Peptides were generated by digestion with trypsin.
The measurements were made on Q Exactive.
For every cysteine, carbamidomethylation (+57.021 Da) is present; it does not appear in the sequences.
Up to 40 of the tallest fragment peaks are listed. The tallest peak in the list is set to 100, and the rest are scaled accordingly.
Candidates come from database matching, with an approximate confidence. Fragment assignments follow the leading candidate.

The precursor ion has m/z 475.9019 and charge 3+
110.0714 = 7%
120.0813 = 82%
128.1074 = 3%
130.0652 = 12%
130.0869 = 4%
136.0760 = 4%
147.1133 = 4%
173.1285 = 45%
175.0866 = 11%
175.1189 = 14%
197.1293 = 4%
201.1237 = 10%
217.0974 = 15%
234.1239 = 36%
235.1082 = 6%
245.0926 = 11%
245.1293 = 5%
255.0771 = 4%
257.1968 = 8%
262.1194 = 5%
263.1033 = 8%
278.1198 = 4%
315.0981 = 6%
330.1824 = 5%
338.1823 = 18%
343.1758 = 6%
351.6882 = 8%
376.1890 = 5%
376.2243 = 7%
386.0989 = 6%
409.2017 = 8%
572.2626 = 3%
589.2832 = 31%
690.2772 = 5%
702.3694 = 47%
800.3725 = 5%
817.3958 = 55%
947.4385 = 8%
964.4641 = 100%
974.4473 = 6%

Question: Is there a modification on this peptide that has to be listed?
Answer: No modifications to list.

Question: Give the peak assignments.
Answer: 175.12 y1 | 338.18 y2 | 589.28 y4 | 702.37 y5 | 351.69 y5++ | 817.40 y6 | 409.20 y6++ | 964.46 y7 | 262.12 b2 | 572.26 y4-NH3 | 343.18 y5-NH3++ | 800.37 y6-NH3 | 947.44 y7-NH3 | 245.09 b2-NH3 | 234.12 a2 | 173.13 internal-SI-CO | 201.12 internal-SI | 217.10 internal-FS-H2O | 235.11 internal-FS | 263.10 internal-FD | 376.19 internal-IFD | 110.07 Imm-H | 120.08 Imm-F | 136.08 Imm-Y

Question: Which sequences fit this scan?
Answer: NFSIFDLNHYR
Certainty: 99%

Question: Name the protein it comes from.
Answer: LTA synthase family protein (FUT82_00925, A0AAF1DBE5, Treponema phagedenis), residues 296 to 306 (shared; other genes: 1).

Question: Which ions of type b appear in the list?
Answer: b2.

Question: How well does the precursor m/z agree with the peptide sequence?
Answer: m/z (calc) = 475.9018; error = +0.1 ppm.